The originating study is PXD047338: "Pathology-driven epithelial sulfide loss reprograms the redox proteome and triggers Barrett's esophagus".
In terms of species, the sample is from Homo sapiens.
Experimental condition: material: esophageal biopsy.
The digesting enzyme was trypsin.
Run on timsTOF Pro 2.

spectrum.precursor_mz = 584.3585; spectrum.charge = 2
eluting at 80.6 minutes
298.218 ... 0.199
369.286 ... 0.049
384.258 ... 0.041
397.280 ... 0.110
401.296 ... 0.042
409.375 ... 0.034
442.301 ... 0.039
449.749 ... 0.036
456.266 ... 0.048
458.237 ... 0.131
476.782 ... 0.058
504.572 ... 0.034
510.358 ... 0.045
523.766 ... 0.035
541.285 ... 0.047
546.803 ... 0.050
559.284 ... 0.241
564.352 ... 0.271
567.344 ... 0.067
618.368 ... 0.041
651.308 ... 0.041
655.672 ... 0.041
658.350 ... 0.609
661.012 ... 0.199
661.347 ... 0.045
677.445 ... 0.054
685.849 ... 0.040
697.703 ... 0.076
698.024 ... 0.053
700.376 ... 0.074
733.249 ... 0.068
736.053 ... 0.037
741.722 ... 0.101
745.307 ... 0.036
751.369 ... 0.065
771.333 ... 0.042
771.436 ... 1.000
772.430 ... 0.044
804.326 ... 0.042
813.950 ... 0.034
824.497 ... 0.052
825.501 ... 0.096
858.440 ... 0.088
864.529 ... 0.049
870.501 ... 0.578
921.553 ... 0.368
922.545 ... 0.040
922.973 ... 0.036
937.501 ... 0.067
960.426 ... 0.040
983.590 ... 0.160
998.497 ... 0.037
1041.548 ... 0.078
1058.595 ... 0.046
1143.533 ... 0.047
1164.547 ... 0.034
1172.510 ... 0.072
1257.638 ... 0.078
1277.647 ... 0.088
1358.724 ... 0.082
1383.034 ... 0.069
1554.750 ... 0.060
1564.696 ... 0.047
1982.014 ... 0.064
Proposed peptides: {"ALLVIVTPGER": "high, 99%"}
Modifications: none
Backbone bonds with an ion: 6 of 10
Taxon: Homo sapiens
Peptide ends: one end was not made by the enzyme
Residues the ladder does not order: A1-L2, P8-R11
Labelled peaks: 298.218: b(3), 369.286: a(4), 397.280: b(4), 458.237: y(4), 510.358: b(5), 559.284: y(5), 658.350: y(6), 771.436: y(7), 870.501: y(8), 983.590: y(9)